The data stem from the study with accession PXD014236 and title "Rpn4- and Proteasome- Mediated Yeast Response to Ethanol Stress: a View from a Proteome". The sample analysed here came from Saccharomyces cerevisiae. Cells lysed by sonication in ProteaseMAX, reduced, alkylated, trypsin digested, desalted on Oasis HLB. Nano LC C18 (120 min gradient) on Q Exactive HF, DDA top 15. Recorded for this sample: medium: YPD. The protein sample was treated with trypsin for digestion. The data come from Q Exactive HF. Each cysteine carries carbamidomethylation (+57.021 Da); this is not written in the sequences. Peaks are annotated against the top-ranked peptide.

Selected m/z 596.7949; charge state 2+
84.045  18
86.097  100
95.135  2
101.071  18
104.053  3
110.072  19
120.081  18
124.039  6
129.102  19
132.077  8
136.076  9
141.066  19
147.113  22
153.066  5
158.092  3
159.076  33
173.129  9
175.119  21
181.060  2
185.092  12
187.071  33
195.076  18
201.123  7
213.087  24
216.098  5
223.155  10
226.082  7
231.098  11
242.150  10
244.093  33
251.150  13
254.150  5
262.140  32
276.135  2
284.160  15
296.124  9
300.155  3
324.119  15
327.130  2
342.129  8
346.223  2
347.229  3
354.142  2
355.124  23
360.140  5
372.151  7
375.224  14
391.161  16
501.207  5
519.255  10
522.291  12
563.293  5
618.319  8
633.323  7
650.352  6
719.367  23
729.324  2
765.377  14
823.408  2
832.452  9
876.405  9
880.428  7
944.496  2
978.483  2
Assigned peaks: 86.097: imm. L/I | 159.076: a2 | 187.071: b2 | 262.140: y2 | 147.113: y1 | 129.102: y1-H2O | 84.045: imm. E-H2O | 101.071: imm. Q | 120.081: imm. F | 391.161: internal-DQF | 765.377: y6 | 375.224: y3 | 522.291: y4 | 876.405: y7-NH3 | 633.323: y5-NH3 | 372.151: internal-QDQ | 650.352: y5 | 300.155: b3
Interpretation: GELQDQFIDK (0.99)
Modified residues: none
Formula: C52H81N13O19
Mass error: -1.6 ppm
Share of listed intensity explained: 47%
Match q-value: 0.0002
Stretches of unproven order: G1-E2